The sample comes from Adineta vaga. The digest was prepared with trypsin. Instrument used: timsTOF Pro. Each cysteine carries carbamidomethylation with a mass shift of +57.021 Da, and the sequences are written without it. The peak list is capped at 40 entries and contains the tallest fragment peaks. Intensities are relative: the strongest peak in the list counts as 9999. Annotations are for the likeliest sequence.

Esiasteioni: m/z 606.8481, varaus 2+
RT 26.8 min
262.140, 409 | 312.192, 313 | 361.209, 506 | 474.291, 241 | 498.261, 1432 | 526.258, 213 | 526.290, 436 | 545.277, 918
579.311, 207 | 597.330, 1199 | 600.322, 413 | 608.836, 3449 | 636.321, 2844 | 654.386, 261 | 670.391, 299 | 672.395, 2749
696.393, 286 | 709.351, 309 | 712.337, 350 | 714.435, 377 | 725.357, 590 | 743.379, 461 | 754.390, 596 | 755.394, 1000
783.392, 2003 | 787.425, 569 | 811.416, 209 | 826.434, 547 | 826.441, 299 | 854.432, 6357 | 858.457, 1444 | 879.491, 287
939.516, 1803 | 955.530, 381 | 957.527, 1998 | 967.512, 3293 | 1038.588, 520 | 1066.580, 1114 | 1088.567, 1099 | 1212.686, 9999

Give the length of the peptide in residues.
The peptide is 10 residues long.

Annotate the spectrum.
m/z 714.435: y_6
m/z 636.321: b_5
m/z 783.392: b_6
m/z 854.432: b_7
m/z 967.512: b_8
m/z 1066.580: b_9
m/z 755.394: a_6
m/z 826.434: a_7
m/z 939.516: a_8
m/z 1038.588: a_9
m/z 1212.686: p

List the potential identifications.
NRLDHFAIVK (99%)

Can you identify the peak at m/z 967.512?
m/z 967.512 is assigned as b_8, that is, the first 8 residues (NRLDHFAI), charge 1+.

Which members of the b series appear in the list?
b5, b6, b7, b8 and b9.

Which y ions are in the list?
y6.